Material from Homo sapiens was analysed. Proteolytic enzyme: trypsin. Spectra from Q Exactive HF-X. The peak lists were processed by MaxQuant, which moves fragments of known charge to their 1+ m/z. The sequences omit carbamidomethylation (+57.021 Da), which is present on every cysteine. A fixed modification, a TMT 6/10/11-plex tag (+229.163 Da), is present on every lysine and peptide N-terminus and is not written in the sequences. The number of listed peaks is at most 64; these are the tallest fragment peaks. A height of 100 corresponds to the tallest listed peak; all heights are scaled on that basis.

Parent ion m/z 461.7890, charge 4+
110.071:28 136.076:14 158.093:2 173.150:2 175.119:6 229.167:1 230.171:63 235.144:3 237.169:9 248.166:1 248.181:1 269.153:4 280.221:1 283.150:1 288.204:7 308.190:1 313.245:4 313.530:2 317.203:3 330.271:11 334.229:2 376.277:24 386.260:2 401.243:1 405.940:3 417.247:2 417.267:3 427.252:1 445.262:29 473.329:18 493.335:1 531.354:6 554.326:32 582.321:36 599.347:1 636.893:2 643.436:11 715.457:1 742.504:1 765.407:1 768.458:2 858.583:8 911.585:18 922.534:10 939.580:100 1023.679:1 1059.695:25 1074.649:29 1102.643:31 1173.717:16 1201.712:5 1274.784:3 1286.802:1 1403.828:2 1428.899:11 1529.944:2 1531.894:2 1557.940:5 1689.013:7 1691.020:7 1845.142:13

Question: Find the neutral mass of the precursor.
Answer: 1843.127 Da, the result of (m/z minus 1.00728) times 4.

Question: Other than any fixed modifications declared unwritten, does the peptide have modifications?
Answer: No, there is none to report.

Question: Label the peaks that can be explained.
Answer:
- y1, 376.277
- y2, 473.329
- y2²⁺, 237.169
- y4, 643.436
- y5, 742.504
- b1, 317.203
- b2, 445.262
- b3, 582.321
- b4, 939.580
- b5, 1102.643
- b6, 1201.712
- b6³⁺, 401.243
- b2-H2O, 427.252
- b3-NH3²⁺, 283.150
- a2, 417.267
- a3, 554.326
- a4, 911.585
- a5, 1074.649
- a6, 1173.717
- Imm-H, 110.071
- Imm-Y, 136.076
- whole tag, 230.171

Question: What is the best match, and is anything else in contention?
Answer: {"SQHKYVIGPK": "confident"}